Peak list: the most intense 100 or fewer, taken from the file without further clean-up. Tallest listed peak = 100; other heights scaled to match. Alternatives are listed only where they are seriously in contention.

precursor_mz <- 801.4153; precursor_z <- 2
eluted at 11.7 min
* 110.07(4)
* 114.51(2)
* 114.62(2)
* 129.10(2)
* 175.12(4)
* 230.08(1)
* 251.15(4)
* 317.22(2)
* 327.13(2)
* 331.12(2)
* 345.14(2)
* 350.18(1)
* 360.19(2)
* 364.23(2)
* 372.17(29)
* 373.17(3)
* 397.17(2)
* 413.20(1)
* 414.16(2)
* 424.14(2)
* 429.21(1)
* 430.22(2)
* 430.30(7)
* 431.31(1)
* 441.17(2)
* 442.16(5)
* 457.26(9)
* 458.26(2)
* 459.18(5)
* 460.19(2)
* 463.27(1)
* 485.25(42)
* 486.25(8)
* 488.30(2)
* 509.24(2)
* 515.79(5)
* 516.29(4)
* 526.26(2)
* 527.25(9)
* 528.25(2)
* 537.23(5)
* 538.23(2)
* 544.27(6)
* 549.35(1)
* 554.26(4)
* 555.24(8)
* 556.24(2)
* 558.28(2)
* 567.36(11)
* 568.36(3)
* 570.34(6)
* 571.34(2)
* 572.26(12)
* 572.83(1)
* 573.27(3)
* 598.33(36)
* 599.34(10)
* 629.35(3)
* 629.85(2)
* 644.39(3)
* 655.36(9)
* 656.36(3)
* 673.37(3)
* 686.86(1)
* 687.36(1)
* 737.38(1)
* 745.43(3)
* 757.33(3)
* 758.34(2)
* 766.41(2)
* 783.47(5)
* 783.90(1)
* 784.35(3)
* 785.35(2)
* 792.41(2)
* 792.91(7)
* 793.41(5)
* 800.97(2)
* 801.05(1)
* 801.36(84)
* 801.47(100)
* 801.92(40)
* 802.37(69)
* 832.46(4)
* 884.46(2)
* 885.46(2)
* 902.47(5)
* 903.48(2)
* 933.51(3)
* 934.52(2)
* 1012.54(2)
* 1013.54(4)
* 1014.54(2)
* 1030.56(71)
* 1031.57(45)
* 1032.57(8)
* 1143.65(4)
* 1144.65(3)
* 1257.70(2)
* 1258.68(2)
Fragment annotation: 488.30 (y4), 644.39 (y6 +GV), 745.43 (y7 +T), 832.46 (y8 +S), 933.51 (y9 +T), 1030.56 (y10 +P), 515.79 (y10++), 1143.65 (y11 +L), 1257.70 (y12 +N), 629.35 (y12++), 686.86 (y13++ +D), 345.14 (b4), 459.18 (b5 +N), 572.26 (b6 +L), 129.10 (y1-H2O), 570.34 (y5-NH3), 1013.54 (y10-NH3), 327.13 (b4-H2O), 441.17 (b5-H2O), 442.16 (b5-NH3), 554.26 (b6-H2O), 555.24 (b6-NH3), 544.27 (a6), 792.41 (p-H2O++), 792.91 (p-NH3++), 331.12 (int TDN), 460.19 (b5 isotope), 516.29 (y10++ isotope), 556.24 (b6-NH3 isotope), 571.34 (y5-NH3 isotope), 629.85 (y12++ isotope), 687.36 (y13++ isotope), 793.41 (p-NH3++ isotope), 934.52 (y9 isotope), 1014.54 (y10-NH3 isotope), 1031.57 (y10 isotope), 1032.57 (y10 2nd isotope), 1144.65 (y11 isotope)
Interpretation: AGTDNLPTSTGVRGQK
How sure: firm, 99%
PTMs: none | Formula: C65H112N22O25 | Calculated monoisotopic mass: 1600.8169 Da | Mass error: -0.5 ppm | Intensity explained: 30% | Backbone bonds with an ion: 9 of 15 | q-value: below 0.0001 | Source protein: Cytochrome-c peroxidase (Amuc_1091, B2UR32)

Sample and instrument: Sampled organism(s): Akkermansia muciniphila ATCC BAA-835. Sample details: strain: MucT (ATCC BAA-835); material: cells; medium: basal medium; treatment: vehicle control; time: 21 h. The sample was digested using trypsin. Instrument = Orbitrap Exploris 480; fragmentation = HCD.